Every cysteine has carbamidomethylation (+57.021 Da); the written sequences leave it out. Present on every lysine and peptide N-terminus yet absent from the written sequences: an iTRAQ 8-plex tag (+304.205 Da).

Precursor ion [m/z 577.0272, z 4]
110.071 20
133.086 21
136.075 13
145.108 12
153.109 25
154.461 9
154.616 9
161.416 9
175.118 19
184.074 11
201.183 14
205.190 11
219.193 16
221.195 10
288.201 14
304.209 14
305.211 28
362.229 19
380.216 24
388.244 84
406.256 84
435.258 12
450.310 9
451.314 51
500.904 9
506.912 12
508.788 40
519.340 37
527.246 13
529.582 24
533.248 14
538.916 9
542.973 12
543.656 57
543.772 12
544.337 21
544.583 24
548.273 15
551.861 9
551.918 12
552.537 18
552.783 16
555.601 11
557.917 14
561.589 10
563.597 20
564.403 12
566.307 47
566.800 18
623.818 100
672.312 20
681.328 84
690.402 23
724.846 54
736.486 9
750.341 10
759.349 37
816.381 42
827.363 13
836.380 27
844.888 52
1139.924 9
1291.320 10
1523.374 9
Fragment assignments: y1 +K = 451.314, y2++ +R = 304.209, y4++ +FD = 435.258, y5++ +F = 508.788, y6++ +D = 566.307, y7++ +D = 623.818, y8++ +D = 681.328, y9++ +S = 724.846, b1 +T = 406.256, b2 +L = 519.340, b4 +GN = 690.402, y10-H3PO4++ = 759.349, y11-H3PO4++ = 816.381, y12-H3PO4++ = 844.888, p-H3PO4++++ = 552.537, tag ion = 305.211, p-H3PO4++++ 13C = 552.783, y6++ 13C = 566.800
Match: TLGNS[Phospho]SDDDFFDRK
How sure: 0.85
Not ruled out: TLGNSS[Phospho]DDDFFDRK, 0.10
PTMs: phosphorylation on S5
Monoisotopic mass: 2304.0885 Da
Precursor mass error: -3.8 ppm
Intensity explained: 50%
Observed mass: 2304.080 Da

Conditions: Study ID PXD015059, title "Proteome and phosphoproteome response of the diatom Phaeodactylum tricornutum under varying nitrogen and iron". Species of origin: Phaeodactylum tricornutum. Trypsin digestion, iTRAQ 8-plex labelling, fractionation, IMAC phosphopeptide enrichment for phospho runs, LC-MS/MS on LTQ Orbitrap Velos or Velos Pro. Source instrument: LTQ Orbitrap Velos.